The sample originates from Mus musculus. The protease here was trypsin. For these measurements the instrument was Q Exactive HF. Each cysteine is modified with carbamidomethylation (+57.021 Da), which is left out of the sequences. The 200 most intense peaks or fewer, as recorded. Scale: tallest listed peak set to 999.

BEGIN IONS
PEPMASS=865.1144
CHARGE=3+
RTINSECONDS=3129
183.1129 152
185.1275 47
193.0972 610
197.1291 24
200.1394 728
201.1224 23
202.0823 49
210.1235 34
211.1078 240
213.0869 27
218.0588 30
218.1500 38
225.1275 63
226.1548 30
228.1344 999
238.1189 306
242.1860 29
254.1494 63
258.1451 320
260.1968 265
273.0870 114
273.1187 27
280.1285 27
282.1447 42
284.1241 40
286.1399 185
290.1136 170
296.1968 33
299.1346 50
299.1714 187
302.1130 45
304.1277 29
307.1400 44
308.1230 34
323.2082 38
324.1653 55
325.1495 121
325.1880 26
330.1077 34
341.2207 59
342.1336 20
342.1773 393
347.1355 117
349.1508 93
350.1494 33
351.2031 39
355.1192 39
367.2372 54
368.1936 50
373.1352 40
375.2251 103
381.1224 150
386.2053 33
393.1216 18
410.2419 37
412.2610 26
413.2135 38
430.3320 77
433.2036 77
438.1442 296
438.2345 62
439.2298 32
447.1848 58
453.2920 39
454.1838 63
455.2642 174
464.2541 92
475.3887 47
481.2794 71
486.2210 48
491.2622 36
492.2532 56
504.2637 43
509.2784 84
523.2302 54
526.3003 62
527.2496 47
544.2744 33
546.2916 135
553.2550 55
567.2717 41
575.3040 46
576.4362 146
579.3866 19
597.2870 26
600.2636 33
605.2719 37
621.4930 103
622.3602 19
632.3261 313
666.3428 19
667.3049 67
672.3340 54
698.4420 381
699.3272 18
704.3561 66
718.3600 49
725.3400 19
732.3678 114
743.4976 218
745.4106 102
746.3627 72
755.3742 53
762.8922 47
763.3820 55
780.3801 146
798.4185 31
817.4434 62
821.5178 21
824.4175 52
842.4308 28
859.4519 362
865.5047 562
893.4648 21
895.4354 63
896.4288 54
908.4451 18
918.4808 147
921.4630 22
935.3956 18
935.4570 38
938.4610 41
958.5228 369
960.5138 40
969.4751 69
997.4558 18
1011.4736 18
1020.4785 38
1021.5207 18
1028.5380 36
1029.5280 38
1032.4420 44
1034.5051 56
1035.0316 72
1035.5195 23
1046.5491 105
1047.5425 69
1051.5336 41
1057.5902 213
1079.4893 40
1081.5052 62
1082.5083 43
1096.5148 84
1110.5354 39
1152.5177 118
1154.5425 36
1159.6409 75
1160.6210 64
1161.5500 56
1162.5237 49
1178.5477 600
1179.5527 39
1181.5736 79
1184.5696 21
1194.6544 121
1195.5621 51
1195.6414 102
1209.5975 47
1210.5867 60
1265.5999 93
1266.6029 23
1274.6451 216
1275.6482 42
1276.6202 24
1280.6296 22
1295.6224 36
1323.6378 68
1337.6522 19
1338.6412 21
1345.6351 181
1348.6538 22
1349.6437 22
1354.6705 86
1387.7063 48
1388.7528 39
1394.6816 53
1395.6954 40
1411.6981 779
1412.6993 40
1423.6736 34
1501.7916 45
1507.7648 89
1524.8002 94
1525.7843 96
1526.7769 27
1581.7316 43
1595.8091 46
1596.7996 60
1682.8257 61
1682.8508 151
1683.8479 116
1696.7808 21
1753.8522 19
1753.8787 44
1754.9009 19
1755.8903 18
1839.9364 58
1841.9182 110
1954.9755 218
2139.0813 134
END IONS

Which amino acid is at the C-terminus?
K, that is, lysine.

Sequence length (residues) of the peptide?
The peptide has 25 residues.

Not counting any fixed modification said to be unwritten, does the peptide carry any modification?
No modification to report.

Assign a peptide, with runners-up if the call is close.
- NLNLALNSASAIGCHVVNIGAEDLK (prob. 99%)

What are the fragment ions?
- 185.1275: LA internal
- 200.1394: a2
- 202.0823: NS internal
- 210.1235: b2-H2O
- 211.1078: b2-NH3
- 218.0588: GC internal
- 228.1344: b2
- 242.1860: y2-H2O
- 260.1968: y2
- 273.1187: NSA internal
- 299.1714: NLA internal
- 324.1653: b3-H2O
- 325.1495: b3-NH3
- 341.2207: LNL internal
- 342.1773: b3
- 355.1192: GCH internal
- 373.1352: GAED internal
- 375.2251: y3
- 386.2053: ALNS internal
- 438.2345: b4-NH3
- 454.1838: GCHV internal
- 455.2642: b4
- 504.2637: y4
- 509.2784: b5-NH3
- 526.3003: b5
- 575.3040: y5
- 622.3602: b6-NH3
- 632.3261: y6
- 745.4106: y7
- 762.8922: y14^2+
- 798.4185: y15^2+
- 842.4308: y8-NH3
- 859.4519: y8
- 958.5228: y9
- 969.4751: y19-NH3^2+
- 1057.5902: y10
- 1194.6544: y11
- 1337.6522: y12-NH3
- 1354.6705: y12
- 1394.6816: y13-NH3
- 1395.6954: y13-NH3 isotope
- 1411.6981: y13
- 1412.6993: y13 isotope
- 1507.7648: y14-NH3
- 1524.8002: y14
- 1595.8091: y15
- 1596.7996: y15 isotope
- 1682.8508: y16
- 1683.8479: y16 isotope
- 1753.8787: y17
- 1954.9755: y19
- 2139.0813: y21

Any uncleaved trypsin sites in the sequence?
Missed cleavages: none.

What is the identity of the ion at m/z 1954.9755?
mz=1954.9755; ion=y19; description=the last 19 residues (NSASAIGCHVVNIGAEDLK), charge 1+

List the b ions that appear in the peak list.
b2, b3, b4 and b5.